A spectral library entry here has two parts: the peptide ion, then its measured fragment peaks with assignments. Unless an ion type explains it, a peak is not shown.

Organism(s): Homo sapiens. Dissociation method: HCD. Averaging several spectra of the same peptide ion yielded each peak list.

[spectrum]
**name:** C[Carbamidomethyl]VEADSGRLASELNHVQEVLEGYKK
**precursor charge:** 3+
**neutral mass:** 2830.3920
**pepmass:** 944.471
• 110.0712, 60.7 "imm H"
• 129.1021, 100.0 "y1-H2O"
• 130.0861, 19.8 "y1-NH3"
• 133.0429, 19.9 "a1"
• 136.0756, 34.3 "imm Y"
• 147.1126, 30.8 "y1"
• 232.1112, 73.4 "a2"
• 260.1064, 29.3 "b2"
• 275.2077, 32.8 "y2"
• 300.1551, 10.5 "int. VEA"
• 389.1499, 19.2 "b3"
• 495.2924, 29.0 "y4"
• 624.3391, 13.4 "y5"
• 665.3622, 21.5 "y11++"
• 820.3774, 39.7 "b15++"
• 869.9119, 23.2 "b16++"
• 933.9421, 15.2 "b17++"
• 938.4722, 13.8 "p-H2O+++"
• 938.7957, 63.7 "p-NH3+++"
• 998.4613, 31.0 "b18++"
• 1039.4924, 12.5 "b19-NH3++"
• 1048.0013, 24.1 "b19++"
• 1048.4939, 35.0 "b19++ iso1"
• 1093.5873, 40.8 "y9"
• 1192.6523, 22.4 "y10"
• 1197.5674, 23.7 "b22++"
• 1279.1163, 13.7 "b23++"
• 1286.6561, 15.9 "y23++"
• 1287.1562, 41.7 "y23++ iso1"
• 1388.6372, 13.1 "b13"
• 1502.6840, 38.3 "b14"
Chance of being right: 0.99